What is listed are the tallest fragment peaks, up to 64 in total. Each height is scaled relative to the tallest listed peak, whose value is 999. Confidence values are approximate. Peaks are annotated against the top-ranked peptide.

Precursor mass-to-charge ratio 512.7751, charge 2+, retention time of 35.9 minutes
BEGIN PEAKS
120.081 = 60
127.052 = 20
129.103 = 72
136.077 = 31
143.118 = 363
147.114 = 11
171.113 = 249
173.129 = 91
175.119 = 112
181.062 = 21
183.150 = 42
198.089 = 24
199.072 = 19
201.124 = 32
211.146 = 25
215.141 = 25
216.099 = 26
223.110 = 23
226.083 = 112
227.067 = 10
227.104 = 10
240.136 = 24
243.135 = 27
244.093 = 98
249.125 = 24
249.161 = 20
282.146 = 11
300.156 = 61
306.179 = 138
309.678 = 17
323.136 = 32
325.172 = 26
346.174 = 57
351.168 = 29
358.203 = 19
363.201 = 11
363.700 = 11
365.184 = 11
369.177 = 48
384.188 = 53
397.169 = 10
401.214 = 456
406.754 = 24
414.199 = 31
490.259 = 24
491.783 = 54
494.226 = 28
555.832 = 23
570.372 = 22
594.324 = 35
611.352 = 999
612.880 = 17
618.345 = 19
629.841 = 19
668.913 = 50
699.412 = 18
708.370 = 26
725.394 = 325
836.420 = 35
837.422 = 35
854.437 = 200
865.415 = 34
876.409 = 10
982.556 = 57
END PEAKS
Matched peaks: 175.119 [y1 +R], 401.214 [y3 +PE], 611.352 [y5 +PL], 306.179 [y5(2+)], 725.394 [y6 +N], 363.201 [y6(2+)], 854.437 [y7 +E], 171.113 [b2 +GL], 300.156 [b3 +E], 414.199 [b4 +N], 384.188 [y3-17], 594.324 [y5-17], 708.370 [y6-17], 836.420 [y7-18], 282.146 [b3-18], 397.169 [b4-17], 494.226 [b5-17], 143.118 [a2], 183.150 [internal-PL-28], 211.146 [internal-PL], 215.141 [internal-LE-28], 216.099 [internal-EN-28], 226.083 [internal-EN-18], 227.104 [internal-PE], 243.135 [internal-LE], 244.093 [internal-EN], 837.422 [y7-18 M+1]
Rank 1: GLENPLPER (prob. 0.99)
PTMs: none | Elemental formula: C44H73N13O15 | Theoretical neutral mass: 1023.5349 Da | Explained intensity: 76% | Backbone bonds with an ion: 5 of 8 | Protein's organism: Homo sapiens | Order taken from the database: G1-L2, P5-L6, P7-E8

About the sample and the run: In terms of species, the sample is from Homo sapiens. Digestion protease: trypsin. Fragmentation: HCD.